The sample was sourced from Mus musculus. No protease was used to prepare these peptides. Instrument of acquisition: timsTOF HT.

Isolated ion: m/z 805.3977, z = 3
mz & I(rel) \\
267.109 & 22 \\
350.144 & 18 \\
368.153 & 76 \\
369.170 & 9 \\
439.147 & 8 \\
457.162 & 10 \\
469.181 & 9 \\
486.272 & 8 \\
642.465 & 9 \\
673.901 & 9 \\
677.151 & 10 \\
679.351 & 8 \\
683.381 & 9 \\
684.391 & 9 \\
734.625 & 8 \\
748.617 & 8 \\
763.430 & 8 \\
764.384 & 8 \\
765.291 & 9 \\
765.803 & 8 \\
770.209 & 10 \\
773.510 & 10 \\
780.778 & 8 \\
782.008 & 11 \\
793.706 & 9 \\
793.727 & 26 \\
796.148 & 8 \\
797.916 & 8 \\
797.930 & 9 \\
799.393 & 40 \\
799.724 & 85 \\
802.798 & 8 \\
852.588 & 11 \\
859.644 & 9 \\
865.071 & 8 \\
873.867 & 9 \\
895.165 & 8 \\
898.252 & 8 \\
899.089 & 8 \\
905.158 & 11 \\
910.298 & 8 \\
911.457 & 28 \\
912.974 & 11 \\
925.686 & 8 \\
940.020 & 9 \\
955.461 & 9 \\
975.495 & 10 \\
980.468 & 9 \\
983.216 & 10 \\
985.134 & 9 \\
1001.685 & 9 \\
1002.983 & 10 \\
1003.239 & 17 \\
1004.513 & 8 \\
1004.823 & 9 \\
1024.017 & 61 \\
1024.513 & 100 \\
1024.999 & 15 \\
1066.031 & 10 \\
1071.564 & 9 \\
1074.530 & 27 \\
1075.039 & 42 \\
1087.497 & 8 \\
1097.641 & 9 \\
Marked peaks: 642.465 is y5, 773.510 is y6, 683.381 is y11^2+, 911.457 is y15^2+, 975.495 is y16^2+, 1024.017 is y17^2+, 1074.530 is y18^2+, 267.109 is b2, 368.153 is b3, 1097.641 is y9-H2O, 1066.031 is y18-NH3^2+, 350.144 is b3-H2O, 799.393 is precursor-H2O^3+, 799.724 is precursor-NH3^3+, 1024.513 is y17^2+ iso1, 1075.039 is y18^2+ iso1
Best match: EHTPQPEDDYSNDLMLLRLK
Estimated confidence: 0.90
Runners-up: none in contention
Modifications: none | Elemental formula: C104H164N28O36S | Calculated monoisotopic mass: 2413.1584 Da | Share of listed intensity explained: 55% | Cleavages seen: 7 of 19 | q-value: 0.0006 | Precursor neutral mass: 2413.171 Da | Order not shown by the fragments: E1-H2, P6-D9, Y10-L14, L16-K20